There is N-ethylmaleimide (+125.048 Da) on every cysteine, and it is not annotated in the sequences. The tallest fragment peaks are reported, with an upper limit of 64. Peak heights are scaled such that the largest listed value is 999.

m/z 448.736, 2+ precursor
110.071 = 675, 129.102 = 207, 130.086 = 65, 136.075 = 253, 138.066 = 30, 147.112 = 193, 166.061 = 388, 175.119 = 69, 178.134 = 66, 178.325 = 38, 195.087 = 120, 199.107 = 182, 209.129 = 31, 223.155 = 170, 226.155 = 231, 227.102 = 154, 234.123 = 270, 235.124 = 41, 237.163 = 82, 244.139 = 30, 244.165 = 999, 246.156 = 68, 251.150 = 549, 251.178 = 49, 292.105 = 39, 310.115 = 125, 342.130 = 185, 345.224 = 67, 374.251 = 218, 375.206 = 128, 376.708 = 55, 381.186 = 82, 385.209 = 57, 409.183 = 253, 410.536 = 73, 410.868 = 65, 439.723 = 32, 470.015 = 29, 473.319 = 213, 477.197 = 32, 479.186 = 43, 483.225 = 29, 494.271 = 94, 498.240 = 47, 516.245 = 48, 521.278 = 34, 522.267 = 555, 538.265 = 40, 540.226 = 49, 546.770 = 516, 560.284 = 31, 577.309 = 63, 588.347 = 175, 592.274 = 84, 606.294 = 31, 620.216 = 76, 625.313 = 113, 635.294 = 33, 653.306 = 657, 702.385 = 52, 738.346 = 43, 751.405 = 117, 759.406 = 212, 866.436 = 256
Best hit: HGDVIMPK (high)
Modifications: none
Elemental formula: C39H65N11O11S
Theoretical neutral mass: 895.4586 Da
Bond coverage: 7 of 7
Measured neutral mass: 895.457 Da
Residues the ladder does not order: none
Peak labels:
imm(H)	110.071
y1-18	129.102
y1-17	130.086
y1	147.112
b2	195.087
y2-18	226.155
y2	244.165
b3-18	292.105
b3	310.115
y3	375.206
a4	381.186
internal-GDVI	385.209
b4	409.183
a5	494.271
b5	522.267
a6	625.313
b6-18	635.294
b6	653.306
y6	702.385
y7	759.406

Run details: Organisms in this study: Yarrowia lipolytica and Rhodotorula toruloides. Sample details: strain: IFO0880; material: cells; method: label-free data-dependent acquisition, Orbitrap Fusion Lumos. The proteins were cleaved with trypsin. Fragmentation type: HCD.